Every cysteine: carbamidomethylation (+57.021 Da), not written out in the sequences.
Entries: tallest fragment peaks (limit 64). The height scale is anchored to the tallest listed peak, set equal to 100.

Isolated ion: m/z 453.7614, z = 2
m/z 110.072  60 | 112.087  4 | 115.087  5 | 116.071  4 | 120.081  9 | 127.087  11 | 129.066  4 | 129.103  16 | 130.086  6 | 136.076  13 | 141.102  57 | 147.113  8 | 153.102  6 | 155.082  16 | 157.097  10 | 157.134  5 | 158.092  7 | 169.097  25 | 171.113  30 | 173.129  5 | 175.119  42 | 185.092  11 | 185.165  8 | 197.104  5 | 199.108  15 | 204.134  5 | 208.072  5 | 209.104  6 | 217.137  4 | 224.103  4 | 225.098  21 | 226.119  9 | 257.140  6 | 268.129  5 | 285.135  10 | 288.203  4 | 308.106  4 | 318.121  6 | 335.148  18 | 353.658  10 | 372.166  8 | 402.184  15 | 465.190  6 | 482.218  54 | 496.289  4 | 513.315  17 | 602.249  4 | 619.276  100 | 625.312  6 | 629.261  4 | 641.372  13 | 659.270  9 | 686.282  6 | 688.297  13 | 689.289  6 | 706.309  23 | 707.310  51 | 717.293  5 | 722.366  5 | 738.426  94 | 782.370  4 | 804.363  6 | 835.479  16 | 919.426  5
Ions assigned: [(112.087, "imm. R-NH3"), (141.102, "a2"), (158.092, "y1-NH3"), (169.097, "b2"), (175.119, "y1"), (226.119, "internal PGA"), (288.203, "y2"), (496.289, "y5-NH3"), (513.315, "y5"), (641.372, "y7"), (738.426, "y8"), (835.479, "y9")]
Peptide call: APPGAPAGLR
Probability correct: 0.99
Modified residues: none
Molecular formula: C40H67N13O11
Calculated monoisotopic mass: 905.5083 Da
Matched intensity: 30%
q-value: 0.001
Order not shown by the fragments: G4-A5, P6-G8

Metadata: Organisms in this study: Spodoptera frugiperda and Trichoplusia ni. Experimental condition: strain: Sf21; material: cells; extract: tryptic peptides, high pH reversed-phase prefractionated; method: MaxQuant Andromeda peak list, HCD FTMS. Digest: trypsin. These are deconvoluted peaks, so an ion of higher charge, the precursor included, can appear at its 1+ m/z.